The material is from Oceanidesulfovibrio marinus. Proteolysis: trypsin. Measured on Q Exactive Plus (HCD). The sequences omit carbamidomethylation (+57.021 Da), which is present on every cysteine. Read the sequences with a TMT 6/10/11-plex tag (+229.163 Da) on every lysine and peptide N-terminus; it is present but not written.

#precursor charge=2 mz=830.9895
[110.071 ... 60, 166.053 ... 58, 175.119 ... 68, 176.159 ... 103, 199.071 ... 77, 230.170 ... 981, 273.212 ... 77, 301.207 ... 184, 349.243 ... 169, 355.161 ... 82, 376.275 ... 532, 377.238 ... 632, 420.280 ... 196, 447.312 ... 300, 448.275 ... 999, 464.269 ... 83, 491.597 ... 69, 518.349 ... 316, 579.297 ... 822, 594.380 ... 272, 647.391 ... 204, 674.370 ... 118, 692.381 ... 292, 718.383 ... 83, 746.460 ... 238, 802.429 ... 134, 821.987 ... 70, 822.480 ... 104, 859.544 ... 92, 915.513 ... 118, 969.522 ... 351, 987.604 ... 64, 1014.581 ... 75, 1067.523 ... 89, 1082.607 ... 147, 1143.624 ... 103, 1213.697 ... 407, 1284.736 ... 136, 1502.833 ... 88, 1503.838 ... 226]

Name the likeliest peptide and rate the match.
  FAPEQIVEAAK	firm, 99%

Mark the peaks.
{"y1": 376.275, "y2": 447.312, "y3": 518.349, "y4": 647.391, "y5": 746.460, "y6": 859.544, "y7": 987.604, "y9": 1213.697, "y10": 1284.736, "b1": 377.238, "b2": 448.275, "b4": 674.370, "b5": 802.429, "b6": 915.513, "b7": 1014.581, "b8": 1143.624, "a1": 349.243, "a2": 420.280, "p-H2O^2+": 821.987, "p-NH3^2+": 822.480, "int. PEQ": 355.161, "whole tag": 230.170}

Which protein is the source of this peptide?
AmmeMemoRadiSam system radical SAM enzyme (amrS, A0A6P1ZC42), residues 109 to 119.

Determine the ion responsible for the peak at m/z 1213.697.
mz=1213.697; ion=y9; description=the last 9 residues (PEQIVEAAK), charge 1+